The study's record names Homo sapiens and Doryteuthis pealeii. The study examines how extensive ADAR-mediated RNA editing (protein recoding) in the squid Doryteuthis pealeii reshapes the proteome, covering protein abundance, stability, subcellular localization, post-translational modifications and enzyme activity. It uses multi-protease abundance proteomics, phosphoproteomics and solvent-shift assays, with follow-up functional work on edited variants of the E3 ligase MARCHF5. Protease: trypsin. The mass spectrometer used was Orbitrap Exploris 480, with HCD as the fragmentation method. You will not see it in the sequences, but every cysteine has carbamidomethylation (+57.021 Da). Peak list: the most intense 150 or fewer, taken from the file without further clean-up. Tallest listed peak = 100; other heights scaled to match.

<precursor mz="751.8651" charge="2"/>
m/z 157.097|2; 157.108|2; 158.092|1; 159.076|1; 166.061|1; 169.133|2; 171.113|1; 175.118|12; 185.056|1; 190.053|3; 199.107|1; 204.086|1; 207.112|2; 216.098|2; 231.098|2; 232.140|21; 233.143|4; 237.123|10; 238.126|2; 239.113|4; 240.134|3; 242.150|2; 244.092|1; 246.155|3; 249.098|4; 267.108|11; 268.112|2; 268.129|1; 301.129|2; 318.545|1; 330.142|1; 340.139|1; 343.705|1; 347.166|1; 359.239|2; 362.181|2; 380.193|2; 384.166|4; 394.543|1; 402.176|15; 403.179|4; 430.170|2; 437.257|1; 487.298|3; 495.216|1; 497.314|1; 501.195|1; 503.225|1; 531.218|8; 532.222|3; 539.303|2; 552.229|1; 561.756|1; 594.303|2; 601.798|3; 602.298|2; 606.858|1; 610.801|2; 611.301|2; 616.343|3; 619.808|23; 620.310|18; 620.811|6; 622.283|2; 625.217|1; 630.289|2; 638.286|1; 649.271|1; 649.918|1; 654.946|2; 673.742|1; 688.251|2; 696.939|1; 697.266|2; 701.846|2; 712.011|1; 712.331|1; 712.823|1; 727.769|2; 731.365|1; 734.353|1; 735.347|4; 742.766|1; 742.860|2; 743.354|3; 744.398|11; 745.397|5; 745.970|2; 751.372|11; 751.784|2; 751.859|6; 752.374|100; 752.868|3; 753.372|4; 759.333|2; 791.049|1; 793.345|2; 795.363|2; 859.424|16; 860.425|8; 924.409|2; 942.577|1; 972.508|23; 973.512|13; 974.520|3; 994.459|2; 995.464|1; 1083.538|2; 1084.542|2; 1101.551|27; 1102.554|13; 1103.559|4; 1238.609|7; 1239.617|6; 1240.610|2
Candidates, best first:
#1 TYHQ[+0.9840]IDQEQIAR (prob. 99%)
Share of listed intensity explained: 56%; Backbone bonds with an ion: 10 of 11
Fragment matches:
ion	m/z
y9	1101.551
y8	972.508
y10++	619.808
y10++ iso1	620.310
y7	859.424
b3	402.176
y8 iso1	973.512
y9 iso1	1102.554
y1	175.118
y6	744.398
int HQ[+0.9840]	267.108
a2	237.123
y7 iso1	860.425
b4	531.218
y10	1238.609
y10 iso1	1239.617
p++	751.859
y10++ iso2	620.811
y6 iso1	745.397
b3 iso1	403.179
int HQ[+0.9840]-CO	239.113
b3-H2O	384.166
y9 iso2	1103.559
y4	487.298
y8 iso2	974.520
y2	246.155
b4 iso1	532.222
y5	616.343
p-NH3++	743.354
y9-H2O iso1	1084.542
int YH	301.129
p-H2O++	742.860
int YHQ[+0.9840]	430.170
int HQ[+0.9840]I	380.193
y10 iso2	1240.610
y9-H2O	1083.538
y10-H2O++	610.801
b6	759.333
int DQ-CO	216.098
a2 iso1	238.126
int QI	242.150
y3	359.239
y10-H2O++ iso1	611.301
int HQ[+0.9840] iso1	268.112
y1-H2O	157.108
int HQ[+0.9840]ID	495.216
a4	503.225
int DQ	244.092
int DQEQ	501.195
y1-NH3	158.092